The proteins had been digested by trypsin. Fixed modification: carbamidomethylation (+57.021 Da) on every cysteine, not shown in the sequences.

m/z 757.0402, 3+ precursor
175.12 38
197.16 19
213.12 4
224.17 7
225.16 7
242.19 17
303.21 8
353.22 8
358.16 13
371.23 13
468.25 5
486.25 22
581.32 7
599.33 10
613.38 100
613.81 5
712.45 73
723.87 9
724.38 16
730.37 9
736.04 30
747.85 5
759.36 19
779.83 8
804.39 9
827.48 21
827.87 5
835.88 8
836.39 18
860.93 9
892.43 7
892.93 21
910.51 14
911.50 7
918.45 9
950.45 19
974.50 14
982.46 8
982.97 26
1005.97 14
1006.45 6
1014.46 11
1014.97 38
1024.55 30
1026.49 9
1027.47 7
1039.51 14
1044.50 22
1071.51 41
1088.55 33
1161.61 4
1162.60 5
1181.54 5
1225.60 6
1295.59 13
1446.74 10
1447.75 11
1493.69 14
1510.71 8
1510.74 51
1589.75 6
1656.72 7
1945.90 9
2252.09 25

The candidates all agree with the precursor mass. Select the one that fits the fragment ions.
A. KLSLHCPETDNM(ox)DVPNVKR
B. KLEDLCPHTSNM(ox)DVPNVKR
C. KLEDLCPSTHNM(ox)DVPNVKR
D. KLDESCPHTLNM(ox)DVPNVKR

Candidate C. Compare the matched b and y ions: 12 for A, 19 for B, 21 for C and 14 for D.

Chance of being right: 0.99
Matched peaks: 175.12: y1, 224.17: b2-H2O, 225.16: b2-NH3, 242.19: b2, 303.21: y2, 353.22: b3-H2O, 358.16: int(LED), 371.23: b3, 468.25: b4-H2O, 486.25: b4, 581.32: b5-H2O, 599.33: b5, 613.38: y5, 712.45: y6, 759.36: b6, 827.48: y7, 835.88: y14++, 892.43: y15++, 910.51: y8-CH4SO, 974.50: y8, 982.46: y17-CH4SO++, 1005.97: y17-NH3++, 1014.46: y17++, 1024.55: y9-CH4SO, 1026.49: b9-H2O, 1027.47: b9-NH3, 1044.50: b9, 1071.51: y9-NH3, 1088.55: y9, 1161.61: y10-CH4SO, 1181.54: b10, 1225.60: y10, 1295.59: b11, 1446.74: y13-CH4SO, 1493.69: y13-NH3, 1510.74: y13, 1656.72: b14